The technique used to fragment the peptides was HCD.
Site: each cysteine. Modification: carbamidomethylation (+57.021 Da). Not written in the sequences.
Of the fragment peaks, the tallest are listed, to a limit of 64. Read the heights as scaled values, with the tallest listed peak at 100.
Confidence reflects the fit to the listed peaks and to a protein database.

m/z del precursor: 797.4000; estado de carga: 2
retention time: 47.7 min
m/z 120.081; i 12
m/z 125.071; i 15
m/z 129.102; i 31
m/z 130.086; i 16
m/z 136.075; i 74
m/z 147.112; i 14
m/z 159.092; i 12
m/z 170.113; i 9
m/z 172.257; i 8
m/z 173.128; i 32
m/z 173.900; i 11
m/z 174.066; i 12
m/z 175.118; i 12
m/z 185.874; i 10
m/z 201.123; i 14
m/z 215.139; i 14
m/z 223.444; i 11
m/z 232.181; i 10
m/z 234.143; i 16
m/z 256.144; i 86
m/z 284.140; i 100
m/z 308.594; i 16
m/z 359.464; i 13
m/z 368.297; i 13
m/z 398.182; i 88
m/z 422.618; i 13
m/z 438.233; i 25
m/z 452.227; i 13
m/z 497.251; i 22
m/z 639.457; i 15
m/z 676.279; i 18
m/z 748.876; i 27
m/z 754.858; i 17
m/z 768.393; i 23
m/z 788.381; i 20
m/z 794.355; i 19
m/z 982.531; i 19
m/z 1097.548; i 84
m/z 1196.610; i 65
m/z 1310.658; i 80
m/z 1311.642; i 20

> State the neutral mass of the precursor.
M = (m/z − 1.00728) × 2 = 1592.785 Da.

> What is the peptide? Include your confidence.
#1 PWNVDTLSKDGFSK: 99%

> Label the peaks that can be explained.
147.112 (y1), 234.143 (y2), 438.233 (y4), 768.393 (y7), 982.531 (y9), 1097.548 (y10), 1196.610 (y11), 1310.658 (y12), 748.876 (y13(2+)), 284.140 (b2), 398.182 (b3), 497.251 (b4), 129.102 (y1-H2O), 130.086 (y1-NH3), 256.144 (a2), 788.381 (parent-H2O(2+)), 173.128 (internal-LS-CO), 201.123 (internal-LS), 215.139 (internal-TL), 120.081 (F immonium), 159.092 (W immonium)

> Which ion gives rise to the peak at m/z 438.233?
Peak at m/z 438.233, assigned y4: the last 4 residues (GFSK), charge 1+.

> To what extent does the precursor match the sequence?
Taking 797.3990 as the calculated m/z, the error equals +1.2 ppm.

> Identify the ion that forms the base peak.
The m/z 284.140 peak is b2, meaning the first 2 residues (PW), charge 1+.